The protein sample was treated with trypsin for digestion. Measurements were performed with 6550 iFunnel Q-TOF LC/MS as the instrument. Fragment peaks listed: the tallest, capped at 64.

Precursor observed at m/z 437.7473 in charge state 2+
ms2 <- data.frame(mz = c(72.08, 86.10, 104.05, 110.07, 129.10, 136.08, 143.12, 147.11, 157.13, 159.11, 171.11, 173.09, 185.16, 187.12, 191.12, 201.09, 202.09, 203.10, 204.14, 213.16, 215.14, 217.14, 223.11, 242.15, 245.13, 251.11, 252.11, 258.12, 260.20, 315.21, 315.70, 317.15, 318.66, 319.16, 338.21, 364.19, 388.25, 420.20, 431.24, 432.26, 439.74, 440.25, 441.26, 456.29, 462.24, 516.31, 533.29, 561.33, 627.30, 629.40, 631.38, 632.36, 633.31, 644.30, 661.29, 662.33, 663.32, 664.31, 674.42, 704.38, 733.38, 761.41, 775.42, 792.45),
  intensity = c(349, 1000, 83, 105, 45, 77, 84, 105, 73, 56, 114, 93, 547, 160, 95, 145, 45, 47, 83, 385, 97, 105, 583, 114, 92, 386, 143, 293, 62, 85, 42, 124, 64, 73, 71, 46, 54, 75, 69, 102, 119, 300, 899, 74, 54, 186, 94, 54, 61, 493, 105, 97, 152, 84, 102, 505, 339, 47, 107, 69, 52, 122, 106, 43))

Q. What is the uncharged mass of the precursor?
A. Using (m/z − 1.00728) × 2, the mass is 873.480 Da.

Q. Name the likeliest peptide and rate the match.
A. VLELTDGK [85%]

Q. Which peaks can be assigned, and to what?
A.
- 86.10: immonium L/I
- 185.16: a2
- 662.33: y6
- 213.16: b2
- 72.08: immonium V
- 775.42: y7
- 147.11: y1
- 533.29: y5
- 204.14: y2
- 420.20: y4
- 319.16: y3
- 129.10: y1-H2O
- 202.09: y4-NH3++